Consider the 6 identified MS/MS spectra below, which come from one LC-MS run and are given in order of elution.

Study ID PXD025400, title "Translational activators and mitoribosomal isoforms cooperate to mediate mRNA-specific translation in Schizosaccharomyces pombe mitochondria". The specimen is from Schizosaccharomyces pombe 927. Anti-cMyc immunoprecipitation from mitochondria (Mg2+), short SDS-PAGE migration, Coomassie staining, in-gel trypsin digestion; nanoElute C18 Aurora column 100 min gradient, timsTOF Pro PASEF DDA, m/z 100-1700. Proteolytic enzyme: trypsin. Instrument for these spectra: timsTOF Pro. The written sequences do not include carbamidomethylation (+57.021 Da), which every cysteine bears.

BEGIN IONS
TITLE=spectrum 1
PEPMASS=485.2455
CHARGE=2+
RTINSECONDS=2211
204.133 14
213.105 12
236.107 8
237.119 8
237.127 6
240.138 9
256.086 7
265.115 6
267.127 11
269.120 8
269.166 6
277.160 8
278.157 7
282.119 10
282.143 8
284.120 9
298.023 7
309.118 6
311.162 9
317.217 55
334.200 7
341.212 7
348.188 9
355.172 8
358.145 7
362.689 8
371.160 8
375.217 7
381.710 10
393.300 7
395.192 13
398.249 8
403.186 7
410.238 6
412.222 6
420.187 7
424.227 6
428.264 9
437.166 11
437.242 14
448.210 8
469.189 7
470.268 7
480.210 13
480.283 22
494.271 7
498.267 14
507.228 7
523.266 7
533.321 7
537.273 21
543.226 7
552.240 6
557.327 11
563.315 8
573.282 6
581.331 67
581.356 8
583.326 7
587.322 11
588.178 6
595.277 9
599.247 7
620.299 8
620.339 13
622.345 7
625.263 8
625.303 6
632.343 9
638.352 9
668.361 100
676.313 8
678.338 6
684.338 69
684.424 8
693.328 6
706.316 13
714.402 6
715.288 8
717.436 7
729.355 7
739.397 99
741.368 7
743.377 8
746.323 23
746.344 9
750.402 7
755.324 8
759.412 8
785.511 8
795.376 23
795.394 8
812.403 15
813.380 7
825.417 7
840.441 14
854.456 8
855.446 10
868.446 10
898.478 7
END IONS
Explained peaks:
ion	m/z
y2	204.133
y3	317.217
y4	480.283
y5	581.331
y6	668.361
y7	739.397
y8	840.441
y5-H2O	563.315
b3-H2O	284.120
b4-H2O	371.160
Match: ETASTYLGK
Certainty: 99%
Protein: Iron-sulfur cluster biogenesis chaperone, mitochondrial (ssc1, P22774)
Neutral mass: 968.476 Da

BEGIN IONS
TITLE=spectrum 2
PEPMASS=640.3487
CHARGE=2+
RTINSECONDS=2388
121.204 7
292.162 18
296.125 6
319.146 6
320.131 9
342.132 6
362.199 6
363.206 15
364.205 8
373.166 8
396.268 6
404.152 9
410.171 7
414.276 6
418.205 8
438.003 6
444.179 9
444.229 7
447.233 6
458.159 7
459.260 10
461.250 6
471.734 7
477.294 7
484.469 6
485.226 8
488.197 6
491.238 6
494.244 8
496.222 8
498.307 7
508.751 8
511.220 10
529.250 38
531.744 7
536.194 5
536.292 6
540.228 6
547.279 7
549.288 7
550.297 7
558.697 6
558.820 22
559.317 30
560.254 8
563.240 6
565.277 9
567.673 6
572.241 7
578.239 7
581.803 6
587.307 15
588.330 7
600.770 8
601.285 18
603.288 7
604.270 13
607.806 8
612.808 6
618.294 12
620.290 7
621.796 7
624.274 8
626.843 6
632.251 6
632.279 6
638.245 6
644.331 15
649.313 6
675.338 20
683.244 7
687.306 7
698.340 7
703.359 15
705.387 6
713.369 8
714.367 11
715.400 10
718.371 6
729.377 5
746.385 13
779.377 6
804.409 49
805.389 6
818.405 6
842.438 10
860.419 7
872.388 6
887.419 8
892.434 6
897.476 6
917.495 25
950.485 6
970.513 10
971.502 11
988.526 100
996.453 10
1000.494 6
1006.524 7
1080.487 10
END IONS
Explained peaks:
ion	m/z
y6	703.359
y7	804.409
y8	917.495
y9	988.526
y10²⁺	558.820
b2	292.162
b3	363.206
b8	892.434
y9-H2O	970.513
y9-NH3	971.502
y10-NH3²⁺	550.297
b4-NH3	459.260
b5-H2O	559.317
b7-NH3	746.385
Match: YKALTADEIQK
Certainty: 99%
Protein: Cytosine-containing mismatch-binding protein 1 (cmb1, Q10241)
Neutral mass: 1278.683 Da

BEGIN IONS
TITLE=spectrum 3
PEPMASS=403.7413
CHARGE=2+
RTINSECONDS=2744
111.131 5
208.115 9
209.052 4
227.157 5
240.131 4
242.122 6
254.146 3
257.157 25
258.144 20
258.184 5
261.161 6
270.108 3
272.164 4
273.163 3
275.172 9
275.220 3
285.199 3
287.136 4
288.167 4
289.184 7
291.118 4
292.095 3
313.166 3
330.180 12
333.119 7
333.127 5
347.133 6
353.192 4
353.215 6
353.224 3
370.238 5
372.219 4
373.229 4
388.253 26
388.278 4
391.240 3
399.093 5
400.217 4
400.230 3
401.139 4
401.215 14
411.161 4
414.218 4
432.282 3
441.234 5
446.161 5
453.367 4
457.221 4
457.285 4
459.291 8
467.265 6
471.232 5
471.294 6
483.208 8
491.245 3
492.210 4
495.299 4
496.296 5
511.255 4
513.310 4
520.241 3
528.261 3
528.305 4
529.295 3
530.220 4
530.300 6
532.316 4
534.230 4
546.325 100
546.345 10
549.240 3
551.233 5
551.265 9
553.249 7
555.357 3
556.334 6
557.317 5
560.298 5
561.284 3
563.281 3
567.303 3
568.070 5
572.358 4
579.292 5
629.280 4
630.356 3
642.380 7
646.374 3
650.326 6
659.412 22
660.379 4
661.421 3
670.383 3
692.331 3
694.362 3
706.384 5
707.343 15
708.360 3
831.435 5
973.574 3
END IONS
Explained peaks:
ion	m/z
y2	275.172
y3	388.253
y4	459.291
y5	546.325
y6	659.412
b2	261.161
b5	532.316
b6	660.379
y2-NH3	258.144
y5-H2O	528.305
y5-NH3	529.295
y6-NH3	642.380
b3-H2O	330.180
b4-H2O	401.215
SALQ internal	400.217
Match: FISALQK
Certainty: 99%
Protein: ABC1 family protein MCP2 homolog (SPBC15C4.02, O60111)
Neutral mass: 805.468 Da

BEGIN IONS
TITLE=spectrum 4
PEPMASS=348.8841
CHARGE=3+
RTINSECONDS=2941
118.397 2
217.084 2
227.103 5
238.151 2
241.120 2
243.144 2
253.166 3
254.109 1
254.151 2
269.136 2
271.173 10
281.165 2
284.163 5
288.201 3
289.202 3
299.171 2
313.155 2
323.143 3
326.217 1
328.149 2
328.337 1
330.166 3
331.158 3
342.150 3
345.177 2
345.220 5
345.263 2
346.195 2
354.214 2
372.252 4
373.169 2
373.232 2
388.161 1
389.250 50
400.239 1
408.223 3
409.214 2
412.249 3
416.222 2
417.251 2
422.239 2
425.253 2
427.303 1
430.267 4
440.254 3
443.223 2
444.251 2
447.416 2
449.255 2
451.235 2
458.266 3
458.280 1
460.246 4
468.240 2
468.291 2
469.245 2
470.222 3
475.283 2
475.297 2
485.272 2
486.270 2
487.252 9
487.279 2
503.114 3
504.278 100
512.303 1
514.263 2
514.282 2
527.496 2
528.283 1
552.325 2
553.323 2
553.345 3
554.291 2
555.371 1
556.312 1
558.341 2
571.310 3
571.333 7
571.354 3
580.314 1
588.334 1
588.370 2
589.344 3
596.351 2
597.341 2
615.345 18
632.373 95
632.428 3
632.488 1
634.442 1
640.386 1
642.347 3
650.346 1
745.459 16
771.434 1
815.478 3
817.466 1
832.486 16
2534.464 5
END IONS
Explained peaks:
ion	m/z
y2	288.201
y3	389.250
y4	504.278
y5	632.373
y6	745.459
y6²⁺	373.232
y7	832.486
y2-NH3	271.173
y4-H2O	486.270
y4-NH3	487.252
y5-NH3	615.345
DT internal	217.084
DTI internal	330.166
KDT internal	345.177
Match: LVSLKDTIR
Certainty: 99%
Protein: ATP synthase subunit beta, mitochondrial (atp2, P22068)
Neutral mass: 1043.630 Da

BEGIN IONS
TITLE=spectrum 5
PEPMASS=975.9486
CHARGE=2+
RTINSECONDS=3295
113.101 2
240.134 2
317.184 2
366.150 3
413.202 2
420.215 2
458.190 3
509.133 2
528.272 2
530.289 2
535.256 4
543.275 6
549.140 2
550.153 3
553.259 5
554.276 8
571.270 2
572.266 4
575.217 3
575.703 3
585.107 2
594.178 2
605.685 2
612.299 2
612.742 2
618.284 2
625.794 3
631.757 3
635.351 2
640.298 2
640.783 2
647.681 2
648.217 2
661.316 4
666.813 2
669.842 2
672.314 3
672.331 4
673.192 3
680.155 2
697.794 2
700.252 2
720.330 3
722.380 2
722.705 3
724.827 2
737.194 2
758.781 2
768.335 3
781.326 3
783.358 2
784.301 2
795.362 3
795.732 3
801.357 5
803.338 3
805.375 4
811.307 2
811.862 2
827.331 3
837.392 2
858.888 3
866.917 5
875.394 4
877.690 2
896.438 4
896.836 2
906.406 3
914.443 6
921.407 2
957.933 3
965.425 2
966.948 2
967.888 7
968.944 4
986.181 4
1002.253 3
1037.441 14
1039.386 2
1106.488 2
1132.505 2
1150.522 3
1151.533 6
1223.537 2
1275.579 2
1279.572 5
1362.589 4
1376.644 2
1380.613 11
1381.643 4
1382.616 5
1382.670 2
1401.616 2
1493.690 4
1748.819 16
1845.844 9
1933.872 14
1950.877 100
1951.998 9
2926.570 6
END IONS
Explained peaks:
ion	m/z
y9	1037.441
y10	1150.522
y11	1279.572
y11²⁺	640.298
y12	1380.613
y13	1493.690
y16	1748.819
b5	458.190
b6	571.270
b7	672.314
b8	801.357
b9	914.443
b17	1845.844
y10-H2O	1132.505
y12-H2O	1362.589
y15-H2O²⁺	837.392
b6-H2O	553.259
b8-H2O	783.358
b9-H2O	896.438
b13-H2O	1382.616
a6	543.275
precursor-H2O²⁺	966.948
precursor	1950.877
Match: SDGPTITELNENETEKSS
Certainty: 90%
Protein: Uncharacterized protein C589.06c (SPAC589.06c, Q9HDZ8)
Neutral mass: 1949.883 Da

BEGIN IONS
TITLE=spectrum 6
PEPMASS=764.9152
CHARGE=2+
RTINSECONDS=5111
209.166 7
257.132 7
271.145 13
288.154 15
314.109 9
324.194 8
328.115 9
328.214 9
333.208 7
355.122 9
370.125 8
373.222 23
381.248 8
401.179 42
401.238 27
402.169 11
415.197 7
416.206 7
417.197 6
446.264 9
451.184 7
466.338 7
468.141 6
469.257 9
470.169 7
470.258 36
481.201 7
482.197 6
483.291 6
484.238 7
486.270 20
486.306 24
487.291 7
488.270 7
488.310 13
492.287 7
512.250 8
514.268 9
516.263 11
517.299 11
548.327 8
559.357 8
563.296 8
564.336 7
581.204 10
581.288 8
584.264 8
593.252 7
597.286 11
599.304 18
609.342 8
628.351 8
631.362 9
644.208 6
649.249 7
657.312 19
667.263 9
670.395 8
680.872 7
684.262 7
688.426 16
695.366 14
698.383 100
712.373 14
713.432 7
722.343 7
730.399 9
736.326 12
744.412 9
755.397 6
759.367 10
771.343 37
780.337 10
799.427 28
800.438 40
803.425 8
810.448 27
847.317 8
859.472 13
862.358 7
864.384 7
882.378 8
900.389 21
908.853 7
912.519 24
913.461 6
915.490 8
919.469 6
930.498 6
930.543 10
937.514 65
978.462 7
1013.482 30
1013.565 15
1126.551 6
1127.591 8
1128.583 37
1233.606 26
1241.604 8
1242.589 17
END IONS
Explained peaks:
ion	m/z
y3	373.222
y4	486.306
y6	698.383
y7	799.427
y8	912.519
y9	1013.565
y10	1128.583
b3	288.154
b4	401.238
b5	516.263
b7	730.399
b6-H2O	599.304
a5	488.270
Match: SSILDTLTPDIPTR
Certainty: 99%
Protein: Vacuolar protein sorting-associated protein 38 (vps38, O60149)
Neutral mass: 1527.816 Da
Another precursor seems to contribute: VWDILESSFESSK/2 at m/z 763.87, with b3 401.179, b4 514.268, y5 597.286, y8 900.389, y9 1013.482